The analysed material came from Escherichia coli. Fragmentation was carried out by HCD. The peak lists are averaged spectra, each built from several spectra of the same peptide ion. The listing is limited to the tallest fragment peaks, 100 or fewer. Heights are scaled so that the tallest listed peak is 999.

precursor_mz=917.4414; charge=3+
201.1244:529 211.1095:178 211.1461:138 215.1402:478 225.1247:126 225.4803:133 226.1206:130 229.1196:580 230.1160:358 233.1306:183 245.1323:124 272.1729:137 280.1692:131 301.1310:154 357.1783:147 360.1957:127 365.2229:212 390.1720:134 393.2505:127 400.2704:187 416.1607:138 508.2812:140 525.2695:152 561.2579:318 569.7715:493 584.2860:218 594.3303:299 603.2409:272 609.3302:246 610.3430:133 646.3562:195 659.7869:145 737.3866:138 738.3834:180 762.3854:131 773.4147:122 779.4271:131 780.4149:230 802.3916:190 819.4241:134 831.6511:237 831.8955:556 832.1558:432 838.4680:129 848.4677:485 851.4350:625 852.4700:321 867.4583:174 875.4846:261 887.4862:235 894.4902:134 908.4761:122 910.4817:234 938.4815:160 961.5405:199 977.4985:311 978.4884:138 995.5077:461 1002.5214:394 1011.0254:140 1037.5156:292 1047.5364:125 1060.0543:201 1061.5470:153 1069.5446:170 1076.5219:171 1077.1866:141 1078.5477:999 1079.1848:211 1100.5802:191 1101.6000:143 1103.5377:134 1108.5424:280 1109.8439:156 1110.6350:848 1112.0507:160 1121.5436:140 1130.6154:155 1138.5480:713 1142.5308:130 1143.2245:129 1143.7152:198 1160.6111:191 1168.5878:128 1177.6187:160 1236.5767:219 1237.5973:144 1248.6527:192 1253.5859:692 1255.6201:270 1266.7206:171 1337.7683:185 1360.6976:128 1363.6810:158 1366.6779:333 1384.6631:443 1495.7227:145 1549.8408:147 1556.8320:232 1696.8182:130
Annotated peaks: {"y3 +FVK": 393.2505, "y4 +D": 508.2812, "y5 +T": 609.3302, "y6 +Q": 737.3866, "y7 +N": 851.4350, "y8 +W": 1037.5156, "y9 +T": 1138.5480, "y10 +D": 1253.5859, "y11 +L": 1366.6779, "y12 +E": 1495.7227, "b2 +DI": 229.1196, "b5 +GFH[Methyl]": 584.2860, "b7 +PV": 780.4149, "b9 +GT": 938.4815, "b10 +G": 995.5077, "b12 +PY": 1255.6201, "b13 +E": 1384.6631, "y6-H2O(2+)": 360.1957, "y9-NH3": 1121.5436, "y10-NH3": 1236.5767, "b2-H2O": 211.1095, "b8-H2O": 819.4241, "b10-H2O": 977.4985, "b12-H2O": 1237.5973, "a2": 201.1244, "a9": 910.4817, "internal PYE": 390.1720, "y5 iso1": 610.3430, "b10-H2O iso1": 978.4884}
What it could be:
1) DIGFH[Methyl]PVGTGPYELDTWNQTDFVK: 0.99
Cleavages seen: 15 of 23 | Residues whose order the peaks leave open: D1-I2, G3-H5, P6-V7, G8-T9, P11-Y12, F22-K24